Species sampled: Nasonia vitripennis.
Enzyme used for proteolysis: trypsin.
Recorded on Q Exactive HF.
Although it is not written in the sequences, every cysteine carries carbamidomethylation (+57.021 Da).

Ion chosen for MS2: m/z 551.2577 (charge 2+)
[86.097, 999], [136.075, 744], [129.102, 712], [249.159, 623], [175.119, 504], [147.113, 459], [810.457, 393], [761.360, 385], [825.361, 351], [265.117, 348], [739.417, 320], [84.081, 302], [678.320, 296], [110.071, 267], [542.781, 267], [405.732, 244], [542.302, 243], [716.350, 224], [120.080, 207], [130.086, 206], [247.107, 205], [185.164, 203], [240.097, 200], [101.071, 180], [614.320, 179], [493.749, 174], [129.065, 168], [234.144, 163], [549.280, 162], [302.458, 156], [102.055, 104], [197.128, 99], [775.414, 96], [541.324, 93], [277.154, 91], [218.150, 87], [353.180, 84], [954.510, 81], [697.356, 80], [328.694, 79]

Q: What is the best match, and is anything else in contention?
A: IYM[Oxidation]EVM[Oxidation]GAR
Est. probability: 99%

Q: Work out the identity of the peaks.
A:
| m/z | ion |
|---|---|
| 86.097 | immonium L/I |
| 102.055 | immonium E |
| 136.075 | immonium Y |
| 175.119 | y1 |
| 249.159 | a2 |
| 277.154 | b2 |
| 549.280 | y5 |
| 614.320 | y6-CH4SO |
| 678.320 | y6 |
| 761.360 | y7-CH4SO |
| 825.361 | y7 |

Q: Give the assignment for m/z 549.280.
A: The peak at m/z 549.280 is assigned to y5, which represents the last 5 residues (VMGAR), charge 1+.

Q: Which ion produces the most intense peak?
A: The ion immonium L/I gives the peak at m/z 86.097; it corresponds to the immonium ion of leucine or isoleucine.